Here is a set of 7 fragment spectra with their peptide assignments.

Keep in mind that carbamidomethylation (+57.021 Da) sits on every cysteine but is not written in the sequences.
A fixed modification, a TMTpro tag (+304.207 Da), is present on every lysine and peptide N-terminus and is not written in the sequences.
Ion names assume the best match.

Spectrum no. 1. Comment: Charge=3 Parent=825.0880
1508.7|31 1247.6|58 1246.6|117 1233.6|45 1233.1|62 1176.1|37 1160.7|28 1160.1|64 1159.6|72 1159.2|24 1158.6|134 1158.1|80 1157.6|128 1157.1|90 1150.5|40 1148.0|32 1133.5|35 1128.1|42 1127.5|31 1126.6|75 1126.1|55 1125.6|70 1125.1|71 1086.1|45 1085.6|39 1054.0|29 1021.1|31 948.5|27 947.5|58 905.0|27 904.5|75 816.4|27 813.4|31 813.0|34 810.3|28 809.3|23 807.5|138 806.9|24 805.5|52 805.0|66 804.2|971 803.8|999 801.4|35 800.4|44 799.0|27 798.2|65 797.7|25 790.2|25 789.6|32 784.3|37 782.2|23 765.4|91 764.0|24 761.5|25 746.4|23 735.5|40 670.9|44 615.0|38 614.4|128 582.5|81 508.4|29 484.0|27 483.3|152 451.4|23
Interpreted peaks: 1133.5: y8 | 1246.6: y9 | 1508.7: y11 | 483.3: b3(2+) | 614.4: b5(2+) | 764.0: b7(2+) | 1021.1: b11(2+) | 1085.6: b12(2+) | 800.4: y6-H2O | 1247.6: y9+i
Proposed sequence: IKDM[+15.9949]DLWEQQEEER
ID confidence: confident, 99%
Elemental formula: C94[13C]14H171N23[15N]4O36S; Calculated mass: 2472.2452 Da; Matched intensity: 13%; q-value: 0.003; From protein: Eukaryotic translation initiation factor 3 subunit A (EIF3A, Q14152); Position in protein: 719-732

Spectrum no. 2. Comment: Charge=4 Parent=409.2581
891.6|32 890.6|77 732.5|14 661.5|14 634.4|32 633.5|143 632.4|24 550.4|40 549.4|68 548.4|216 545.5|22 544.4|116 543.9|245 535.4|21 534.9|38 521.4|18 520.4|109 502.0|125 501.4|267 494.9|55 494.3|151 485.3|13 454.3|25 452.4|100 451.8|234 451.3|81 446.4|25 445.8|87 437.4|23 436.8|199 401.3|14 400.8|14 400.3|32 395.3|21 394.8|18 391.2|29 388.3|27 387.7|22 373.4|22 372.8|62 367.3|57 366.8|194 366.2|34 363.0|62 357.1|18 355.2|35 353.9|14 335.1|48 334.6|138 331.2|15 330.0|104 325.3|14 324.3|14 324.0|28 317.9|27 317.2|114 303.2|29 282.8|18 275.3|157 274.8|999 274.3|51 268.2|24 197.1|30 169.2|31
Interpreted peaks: 451.3: y1 | 548.4: y2 | 274.8: y2(2+) | 372.8: y4(2+) | 451.8: y6(2+) | 501.4: y7(2+) | 520.4: b3 | 633.5: b4 | 317.2: b4(2+) | 732.5: b5 | 366.8: b5(2+) | 890.6: b7 | 445.8: b7(2+) | 494.3: b8(2+) | 543.9: b9(2+) | 436.8: b7-H2O(2+) | 534.9: b9-H2O(2+) | 521.4: b3+i | 549.4: y2+i | 634.4: b4+i | 891.6: b7+i
Proposed sequence: GTGIVSAPVPK
ID confidence: confident, 99%
Elemental formula: C62[13C]14H130N14[15N]4O20; Calculated mass: 1633.0060 Da; Matched intensity: 66%; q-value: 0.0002; From protein: Small ribosomal subunit protein uS5 (RPS2, P15880); Position in protein: 201-211

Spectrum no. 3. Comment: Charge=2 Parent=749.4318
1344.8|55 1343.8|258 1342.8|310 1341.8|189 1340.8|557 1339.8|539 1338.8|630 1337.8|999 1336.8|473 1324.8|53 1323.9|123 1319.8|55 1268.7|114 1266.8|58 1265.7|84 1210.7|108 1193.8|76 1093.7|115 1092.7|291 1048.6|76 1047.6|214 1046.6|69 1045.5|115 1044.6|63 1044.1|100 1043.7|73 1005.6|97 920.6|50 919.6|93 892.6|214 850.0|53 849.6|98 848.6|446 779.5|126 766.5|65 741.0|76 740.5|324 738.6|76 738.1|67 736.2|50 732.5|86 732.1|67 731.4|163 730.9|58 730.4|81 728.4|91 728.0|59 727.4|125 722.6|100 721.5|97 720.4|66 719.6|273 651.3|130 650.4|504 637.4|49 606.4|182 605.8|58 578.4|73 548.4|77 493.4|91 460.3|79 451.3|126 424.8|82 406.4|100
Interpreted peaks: 451.3: y3 | 650.4: y5 | 779.5: y6 | 892.6: y7 | 1005.6: y8 | 1092.7: y9 | 406.4: b1 | 493.4: b2 | 606.4: b3 | 719.6: b4 | 848.6: b5 | 919.6: b6 | 1047.6: b7 | 1210.7: b8 | 1323.9: b9 | 1193.8: b8-NH3 | 578.4: a3 | 740.5: parent-H2O(2+) | 651.3: y5+i | 720.4: b4+i | 849.6: b5+i | 920.6: b6+i | 1048.6: b7+i | 1093.7: y9+i | 1324.8: b9+i
Proposed sequence: TSIIEAQYLR
ID confidence: confident, 99%
Elemental formula: C61[13C]7H113N15[15N]2O20; Calculated mass: 1496.8523 Da; Matched intensity: 39%; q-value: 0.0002; From protein: Protein RRP5 homolog (PDCD11, Q14690); Position in protein: 437-446

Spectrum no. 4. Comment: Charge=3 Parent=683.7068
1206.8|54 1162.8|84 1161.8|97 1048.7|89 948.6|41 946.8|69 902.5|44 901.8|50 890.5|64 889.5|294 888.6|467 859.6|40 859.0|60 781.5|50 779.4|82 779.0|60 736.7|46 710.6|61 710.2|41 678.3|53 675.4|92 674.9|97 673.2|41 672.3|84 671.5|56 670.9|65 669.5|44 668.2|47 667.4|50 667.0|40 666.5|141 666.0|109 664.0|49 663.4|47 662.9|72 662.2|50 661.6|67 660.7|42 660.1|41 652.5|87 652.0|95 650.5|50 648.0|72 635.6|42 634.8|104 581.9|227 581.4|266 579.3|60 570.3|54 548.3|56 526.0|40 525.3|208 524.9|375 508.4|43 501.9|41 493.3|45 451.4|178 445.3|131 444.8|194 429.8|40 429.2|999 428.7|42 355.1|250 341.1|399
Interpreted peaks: 493.3: y4 | 888.6: y8 | 444.8: y8(2+) | 451.4: b6(2+) | 1048.7: b7 | 524.9: b7(2+) | 1161.8: b8 | 581.4: b8(2+) | 779.4: b12(2+) | 859.0: b13(2+) | 902.5: b14(2+) | 889.5: y8+i | 1162.8: b8+i
Proposed sequence: VTLPDAFLPAQVCSAR
ID confidence: fairly confident, 90%
Elemental formula: C85[13C]7H150N22[15N]2O26S; Calculated mass: 2048.1049 Da; Matched intensity: 32%; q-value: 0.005; From protein: Autophagy-related protein 9A (ATG9A, Q7Z3C6); Position in protein: 110-125

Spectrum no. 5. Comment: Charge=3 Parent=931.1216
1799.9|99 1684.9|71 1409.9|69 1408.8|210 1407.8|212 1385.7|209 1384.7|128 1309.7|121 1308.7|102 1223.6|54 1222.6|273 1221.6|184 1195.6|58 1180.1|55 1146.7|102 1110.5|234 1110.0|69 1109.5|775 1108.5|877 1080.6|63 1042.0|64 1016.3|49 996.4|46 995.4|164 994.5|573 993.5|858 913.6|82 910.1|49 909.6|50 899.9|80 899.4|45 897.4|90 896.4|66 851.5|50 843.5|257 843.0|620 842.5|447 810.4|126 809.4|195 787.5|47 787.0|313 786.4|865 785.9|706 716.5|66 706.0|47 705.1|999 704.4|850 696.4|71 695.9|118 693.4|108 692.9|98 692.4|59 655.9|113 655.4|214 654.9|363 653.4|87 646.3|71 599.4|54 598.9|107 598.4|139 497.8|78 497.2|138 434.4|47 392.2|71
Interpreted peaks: 434.4: y3 | 809.4: y6 | 896.4: y7 | 993.5: y8 | 497.2: y8(2+) | 1108.5: y9 | 1221.6: y10 | 1384.7: y11 | 692.9: y11(2+) | 653.4: b3 | 851.5: b5 | 1080.6: b7 | 1195.6: b8 | 598.4: b8(2+) | 1308.7: b9 | 654.9: b9(2+) | 1407.8: b10 | 704.4: b10(2+) | 785.9: b11(2+) | 842.5: b12(2+) | 899.9: b13(2+) | 810.4: y6+i | 994.5: y8+i | 1109.5: y9+i | 1408.8: b10+i
Proposed sequence: FNSPTTQDLVYIDPSPDYCVR
ID confidence: confident, 99%
Elemental formula: C118[13C]7H188N28[15N]2O40S; Calculated mass: 2790.3495 Da; Matched intensity: 54%; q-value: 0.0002; From protein: Protein Wnt-5a (WNT5A, P41221); Position in protein: 291-311

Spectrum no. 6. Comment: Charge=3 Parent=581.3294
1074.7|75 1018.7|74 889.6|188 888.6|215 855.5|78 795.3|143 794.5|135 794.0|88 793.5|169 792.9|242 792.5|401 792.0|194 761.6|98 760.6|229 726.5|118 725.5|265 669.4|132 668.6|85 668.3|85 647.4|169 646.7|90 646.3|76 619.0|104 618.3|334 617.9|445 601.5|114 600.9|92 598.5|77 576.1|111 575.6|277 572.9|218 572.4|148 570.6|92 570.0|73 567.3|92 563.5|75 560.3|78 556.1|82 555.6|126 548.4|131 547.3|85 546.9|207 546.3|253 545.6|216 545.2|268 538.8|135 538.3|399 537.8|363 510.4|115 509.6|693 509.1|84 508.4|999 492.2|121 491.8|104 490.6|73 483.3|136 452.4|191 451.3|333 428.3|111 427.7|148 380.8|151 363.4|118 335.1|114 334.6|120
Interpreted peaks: 451.3: y1 | 508.4: y2 | 668.3: y3 | 725.5: y4 | 363.4: y4(2+) | 427.7: y5(2+) | 491.8: y6(2+) | 647.4: b4 | 760.6: b5 | 380.8: b5(2+) | 888.6: b6 | 1074.7: b8 | 537.8: b8(2+) | 617.9: b9(2+) | 646.3: b10(2+) | 548.4: y7(2+) or b3 | 575.6: parent-H2O(3+) | 726.5: y4+i | 761.6: b5+i
Proposed sequence: VGSVLQEGCGK
ID confidence: confident, 99%
Elemental formula: C62[13C]14H130N16[15N]4O23S; Calculated mass: 1740.9690 Da; Matched intensity: 38%; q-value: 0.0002; From protein: Succinate dehydrogenase [ubiquinone] flavoprotein subunit, mitochondrial (SDHA, P31040); Position in protein: 528-538

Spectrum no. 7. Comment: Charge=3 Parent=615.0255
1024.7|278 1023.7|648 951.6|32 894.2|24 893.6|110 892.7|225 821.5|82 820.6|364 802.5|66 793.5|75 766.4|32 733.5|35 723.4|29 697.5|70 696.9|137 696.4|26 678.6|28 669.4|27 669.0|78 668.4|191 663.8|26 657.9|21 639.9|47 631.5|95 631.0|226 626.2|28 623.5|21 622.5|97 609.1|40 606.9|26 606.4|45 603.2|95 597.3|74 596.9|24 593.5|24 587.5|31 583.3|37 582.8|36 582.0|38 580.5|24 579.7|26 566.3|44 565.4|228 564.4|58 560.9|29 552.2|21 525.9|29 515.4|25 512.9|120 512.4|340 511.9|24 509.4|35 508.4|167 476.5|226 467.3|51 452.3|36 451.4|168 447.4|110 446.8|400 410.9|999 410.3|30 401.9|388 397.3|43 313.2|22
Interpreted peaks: 451.4: y1 | 508.4: y2 | 565.4: y3 | 622.5: y4 | 723.4: y5 | 820.6: y6 | 410.9: y6(2+) | 951.6: y7 | 476.5: y7(2+) | 525.9: y8(2+) | 793.5: b4 | 892.7: b5 | 446.8: b5(2+) | 1023.7: b6 | 512.4: b6(2+) | 560.9: b7(2+) | 639.9: b9(2+) | 668.4: b10(2+) | 401.9: y6-H2O(2+) | 515.4: b2-H2O | 631.0: b9-H2O(2+) | 452.3: y1+i | 509.4: y2+i | 566.3: y3+i | 623.5: y4+i | 821.5: y6+i | 893.6: b5+i | 1024.7: b6+i
Proposed sequence: EVFLVMPTGGGK
ID confidence: confident, 99%
Elemental formula: C72[13C]14H141N15[15N]4O22S; Calculated mass: 1842.0570 Da; Matched intensity: 77%; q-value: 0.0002; From protein: ATP-dependent DNA helicase Q1 (RECQL, P46063); Position in protein: 108-119

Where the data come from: Species sampled: Homo sapiens. The study examines changes in RNA-binding proteins in malignant pleural mesothelioma using orthogonal organic phase separation (OOPS). Interfaces (RNA-bound proteins) and inputs (total proteome) of three patient-derived mesothelioma cell lines and healthy primary control cells grown under standard conditions were TMT-multiplexed and analysed, with each deposited result covering all cell lines. Sample details: material: cultured cells; extract: OOPS interface (RNA-bound proteins); mixed conditions: mesothelioma patient-derived cell lines 7T, 8T, 13T and healthy primary control cells. Digested with trypsin. The instrument was Orbitrap Fusion Lumos, and the fragmentation method was CID. Fragment m/z values are accurate only to about 0.5.